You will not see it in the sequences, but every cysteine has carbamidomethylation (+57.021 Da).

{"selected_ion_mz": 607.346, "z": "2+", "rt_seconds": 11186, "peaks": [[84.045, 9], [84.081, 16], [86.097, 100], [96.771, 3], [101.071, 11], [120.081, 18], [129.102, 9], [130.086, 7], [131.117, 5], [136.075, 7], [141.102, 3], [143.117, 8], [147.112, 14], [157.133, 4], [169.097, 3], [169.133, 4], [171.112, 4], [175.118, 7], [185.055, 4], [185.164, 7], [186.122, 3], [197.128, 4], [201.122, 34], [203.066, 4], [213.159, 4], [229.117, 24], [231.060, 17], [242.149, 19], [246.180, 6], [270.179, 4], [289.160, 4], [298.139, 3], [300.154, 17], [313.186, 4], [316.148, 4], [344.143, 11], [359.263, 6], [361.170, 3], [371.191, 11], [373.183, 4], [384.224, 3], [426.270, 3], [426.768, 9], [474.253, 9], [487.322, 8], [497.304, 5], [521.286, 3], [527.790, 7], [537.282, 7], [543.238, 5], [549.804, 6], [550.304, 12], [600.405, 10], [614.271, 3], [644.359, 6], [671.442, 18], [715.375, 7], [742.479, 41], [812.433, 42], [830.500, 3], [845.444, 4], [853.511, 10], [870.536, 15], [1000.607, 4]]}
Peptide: DDLQAAIQLVK
Certainty: 90%
Other contenders: nothing close
PTMs: none
Monoisotopic mass: 1212.6714 Da
Matched intensity: 63%
Backbone bonds with an ion: 9 of 10
Peak identities: Q-NH3 immonium = 84.045, K-NH3 immonium = 84.081, L/I immonium = 86.097, Q immonium = 101.071, y1-H2O = 129.102, y1-NH3 = 130.086, y1 = 147.112, int LV-CO = 185.164, int DL-CO = 201.122, a2 = 203.066, int LV = 213.159, int DL = 229.117, b2 = 231.060, int LQ = 242.149, y2 = 246.180, int LQA = 313.186, a3 = 316.148, b3 = 344.143, y3 = 359.263, int LQAA = 384.224, int AIQL = 426.270, y4 = 487.322, b5 = 543.238, y5 = 600.405, b6 = 614.271, y6 = 671.442, y7 = 742.479, y8-NH3 = 853.511, y8 = 870.536

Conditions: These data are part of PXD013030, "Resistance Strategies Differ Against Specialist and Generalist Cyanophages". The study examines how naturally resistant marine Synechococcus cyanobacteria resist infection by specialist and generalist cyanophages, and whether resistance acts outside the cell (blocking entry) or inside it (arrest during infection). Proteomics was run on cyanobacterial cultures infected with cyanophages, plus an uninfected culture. Experimental condition: organism: Synechococcus; treatment: cyanophage infection. Enzyme used for proteolysis: trypsin. Note that the data were acquired on Q Exactive with HCD fragmentation.